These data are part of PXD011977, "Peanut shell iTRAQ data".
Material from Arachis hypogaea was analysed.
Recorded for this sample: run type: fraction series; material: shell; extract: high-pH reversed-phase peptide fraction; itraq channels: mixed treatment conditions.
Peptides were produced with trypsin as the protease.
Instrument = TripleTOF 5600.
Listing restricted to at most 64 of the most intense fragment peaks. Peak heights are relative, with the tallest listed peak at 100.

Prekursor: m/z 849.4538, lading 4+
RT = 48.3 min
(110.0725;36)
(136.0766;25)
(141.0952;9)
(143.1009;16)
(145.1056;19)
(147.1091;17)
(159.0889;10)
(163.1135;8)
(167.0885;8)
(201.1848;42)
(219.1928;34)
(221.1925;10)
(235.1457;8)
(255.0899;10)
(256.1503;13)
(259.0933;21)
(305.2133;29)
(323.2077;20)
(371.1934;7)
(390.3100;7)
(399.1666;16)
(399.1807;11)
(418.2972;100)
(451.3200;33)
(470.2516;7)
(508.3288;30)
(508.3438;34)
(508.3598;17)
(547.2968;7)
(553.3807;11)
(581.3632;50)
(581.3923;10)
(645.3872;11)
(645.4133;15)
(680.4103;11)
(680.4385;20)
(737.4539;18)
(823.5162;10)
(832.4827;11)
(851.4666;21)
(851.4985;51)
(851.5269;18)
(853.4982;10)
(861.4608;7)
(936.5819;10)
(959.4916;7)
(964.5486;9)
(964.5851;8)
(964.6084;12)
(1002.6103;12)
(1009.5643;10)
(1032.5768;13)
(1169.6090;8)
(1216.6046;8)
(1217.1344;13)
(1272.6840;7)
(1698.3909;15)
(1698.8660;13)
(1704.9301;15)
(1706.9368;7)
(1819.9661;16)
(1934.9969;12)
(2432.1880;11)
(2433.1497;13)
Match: (itraq8)-IYVGNLPWDVDNGRLEQIFSEHGK(itraq8) 90%
Calculated monoisotopic mass: 3393.7931 Da | Explained intensity: 47% | Bonds covered: 11 of 23 | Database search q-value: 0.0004
Explained peaks: 451.3200 (y(1) +K(itraq8)); 508.3438 (y(2) +G); 645.3872 (y(3) +H); 323.2077 (y(3)++); 861.4608 (y(5) +SE); 1704.9301 (y(12)); 1272.6840 (y(19)++); 418.2972 (b(1) +(itraq8)-I); 581.3632 (b(2) +Y); 680.4385 (b(3) +V); 737.4539 (b(4) +G); 851.4985 (b(5) +N); 964.5851 (b(6) +L); 390.3100 (a(1)); 936.5819 (a(6)); 371.1934 (int(LEQ)); 399.1666 (int(PWD)); 110.0725 (immonium H); 136.0766 (immonium Y); 159.0889 (immonium W); 305.2133 (whole tag)